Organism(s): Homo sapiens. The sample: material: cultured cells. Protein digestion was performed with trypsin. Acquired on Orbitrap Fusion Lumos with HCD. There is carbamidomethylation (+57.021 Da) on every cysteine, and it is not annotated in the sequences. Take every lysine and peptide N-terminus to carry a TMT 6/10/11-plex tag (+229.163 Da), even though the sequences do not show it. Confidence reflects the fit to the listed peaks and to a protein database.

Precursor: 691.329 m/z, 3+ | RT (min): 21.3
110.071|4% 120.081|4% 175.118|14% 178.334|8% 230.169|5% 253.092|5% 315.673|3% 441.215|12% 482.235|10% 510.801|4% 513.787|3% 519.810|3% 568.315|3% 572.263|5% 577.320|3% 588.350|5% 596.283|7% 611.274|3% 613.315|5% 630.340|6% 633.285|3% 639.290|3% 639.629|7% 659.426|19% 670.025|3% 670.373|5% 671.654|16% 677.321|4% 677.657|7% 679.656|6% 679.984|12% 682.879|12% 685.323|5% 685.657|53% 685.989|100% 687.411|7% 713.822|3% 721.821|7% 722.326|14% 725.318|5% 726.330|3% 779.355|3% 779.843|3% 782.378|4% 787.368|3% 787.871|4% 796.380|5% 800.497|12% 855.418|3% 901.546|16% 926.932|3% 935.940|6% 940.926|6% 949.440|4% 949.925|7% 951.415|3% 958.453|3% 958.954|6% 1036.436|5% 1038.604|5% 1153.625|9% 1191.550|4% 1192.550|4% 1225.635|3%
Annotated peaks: 685.989: precursor-NH3+++ isotope; 685.657: precursor-NH3+++; 175.118: y1; 441.215: y7++; 482.235: y4; 721.821: y13++; 596.283: b9++; 630.340: b3; 940.926: b15-NH3++; 230.169: whole tag; 1036.436: y9-NH3; 725.318: y6; 613.315: b3-NH3; 685.323: precursor-H2O+++; 1192.550: b9 isotope; 1191.550: b9; 787.871: b12-NH3++ isotope; 120.081: F immonium; 949.440: b15++; 315.673: b3++; 855.418: b6-NH3; 787.368: b12-NH3++; 611.274: y5
Peptide call: ERDQGGFGDRNEYGSR
Estimated confidence: 90%
Not ruled out: nothing close
Modified residues: only the fixed ones
Formula: C82[13C]4H131N28[15N]O31
Explained intensity: 52%
From protein: Far upstream element-binding protein 2 (KHSRP, Q92945)